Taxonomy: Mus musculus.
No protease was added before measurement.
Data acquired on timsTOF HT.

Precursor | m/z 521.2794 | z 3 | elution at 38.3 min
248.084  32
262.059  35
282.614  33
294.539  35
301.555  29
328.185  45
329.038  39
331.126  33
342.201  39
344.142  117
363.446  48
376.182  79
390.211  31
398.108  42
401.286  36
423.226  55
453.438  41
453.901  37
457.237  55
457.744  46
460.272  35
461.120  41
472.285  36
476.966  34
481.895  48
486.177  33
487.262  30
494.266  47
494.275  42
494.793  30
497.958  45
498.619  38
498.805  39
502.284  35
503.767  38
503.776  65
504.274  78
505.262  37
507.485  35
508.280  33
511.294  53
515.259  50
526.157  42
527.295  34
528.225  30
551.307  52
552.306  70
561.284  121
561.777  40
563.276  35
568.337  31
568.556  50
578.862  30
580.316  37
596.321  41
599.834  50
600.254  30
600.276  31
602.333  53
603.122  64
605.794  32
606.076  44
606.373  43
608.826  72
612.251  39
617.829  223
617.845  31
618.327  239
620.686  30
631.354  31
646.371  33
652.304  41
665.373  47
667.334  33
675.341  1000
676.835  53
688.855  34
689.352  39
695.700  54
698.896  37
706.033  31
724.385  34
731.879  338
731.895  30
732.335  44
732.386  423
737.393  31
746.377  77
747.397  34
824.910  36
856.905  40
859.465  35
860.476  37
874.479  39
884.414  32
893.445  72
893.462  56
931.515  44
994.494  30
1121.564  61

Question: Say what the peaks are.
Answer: 248.08 -> y3; 376.18 -> y4; 746.38 -> y7; 893.45 -> y8; 503.77 -> y9++; 1121.56 -> y10; 561.28 -> y10++; 617.83 -> y11++; 675.34 -> y12++; 731.88 -> y13++; 328.19 -> b3; 608.83 -> y11-H2O++; 342.20 -> LDL internal; 344.14 -> DLD internal; 618.33 -> y11++ M+1; 732.39 -> y13++ M+1

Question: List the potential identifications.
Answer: VLDLDLFRVDKGGD - 99%

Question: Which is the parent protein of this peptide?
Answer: Serine--tRNA ligase, cytoplasmic (Sars1, P26638), residues 2 to 15.

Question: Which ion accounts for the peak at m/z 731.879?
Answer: m/z 731.879 is due to y13++, that is, the last 13 residues (LDLDLFRVDKGGD), charge 2+.